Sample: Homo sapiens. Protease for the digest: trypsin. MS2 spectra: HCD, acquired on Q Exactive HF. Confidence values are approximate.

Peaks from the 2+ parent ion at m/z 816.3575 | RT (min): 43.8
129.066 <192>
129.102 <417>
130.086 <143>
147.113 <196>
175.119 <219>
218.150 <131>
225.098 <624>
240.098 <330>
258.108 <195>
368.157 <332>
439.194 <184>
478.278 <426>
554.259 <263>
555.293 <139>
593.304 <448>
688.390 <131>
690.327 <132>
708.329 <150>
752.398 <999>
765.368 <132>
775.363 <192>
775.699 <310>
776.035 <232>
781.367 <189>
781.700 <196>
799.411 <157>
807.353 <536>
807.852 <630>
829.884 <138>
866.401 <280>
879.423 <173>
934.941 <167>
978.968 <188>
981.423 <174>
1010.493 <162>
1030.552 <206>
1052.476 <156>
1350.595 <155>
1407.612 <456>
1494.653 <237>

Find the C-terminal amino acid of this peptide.
Arginine, symbol R.

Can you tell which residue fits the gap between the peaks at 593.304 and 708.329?
The spacing of 115.025 matches asparagine (N) with deamidation, whose residue mass is 115.027.

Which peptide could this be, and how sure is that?
HSGPNSADSAN[Deamidated]DGFVR, probability 99%

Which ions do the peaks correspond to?
- y1, 175.12
- b2, 225.10
- y4, 478.28
- y5, 593.30
- y6-H2O, 690.33
- y6, 708.33
- p-H2O²⁺, 807.35
- p-H2O²⁺ M+1, 807.85
- y8, 866.40
- y9, 981.42
- y13, 1350.60
- y14, 1407.61
- y15, 1494.65